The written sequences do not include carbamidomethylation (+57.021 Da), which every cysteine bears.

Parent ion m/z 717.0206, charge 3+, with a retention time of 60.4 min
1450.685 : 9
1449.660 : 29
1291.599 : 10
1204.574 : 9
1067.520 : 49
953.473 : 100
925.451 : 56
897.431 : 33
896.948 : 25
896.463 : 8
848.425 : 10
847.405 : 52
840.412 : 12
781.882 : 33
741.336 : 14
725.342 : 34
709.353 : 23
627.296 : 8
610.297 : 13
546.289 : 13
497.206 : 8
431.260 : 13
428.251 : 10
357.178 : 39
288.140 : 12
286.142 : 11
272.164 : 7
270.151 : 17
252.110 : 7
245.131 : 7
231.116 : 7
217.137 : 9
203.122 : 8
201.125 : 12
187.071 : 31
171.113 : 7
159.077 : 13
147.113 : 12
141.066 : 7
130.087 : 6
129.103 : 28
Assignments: 129.103 is y1-18, 130.087 is y1-17, 147.113 is y1, 159.077 is a2, 171.113 is int IG, 187.071 is b2, 201.125 is int IS, 203.122 is int VM-28, 217.137 is int MI-28, 231.116 is int VM, 245.131 is int MI, 252.110 is int HN, 272.164 is a3, 286.142 is int DIG, 288.140 is int GVM, 357.178 is b4, 431.260 is y4, 546.289 is y5, 709.353 is y6, 725.342 is y13^2, 781.882 is y14^2, 847.405 is y15^2, 896.948 is y16^2, 925.451 is y17^2, 953.473 is y8, 1067.520 is y9, 1204.574 is y10, 1291.599 is y11
Top candidate: ADIGVMISASHNPFYDNGIK
How sure: 0.99
Modified residues: none
Formula: C95H145N25O30S
Mass error: +4.2 ppm
Intensity explained: 78%
Cleavages seen: 14 of 19
Observed mass: 2148.040 Da
Residues the ladder does not order: A1-D2, S8-A9, P13-F14, N17-I19

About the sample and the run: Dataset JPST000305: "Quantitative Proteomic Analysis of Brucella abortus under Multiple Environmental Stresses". Sample organism: Brucella abortus. Sample conditions: strain: 104-M; material: cells. Digestion was done with trypsin. The spectra were recorded on Q Exactive.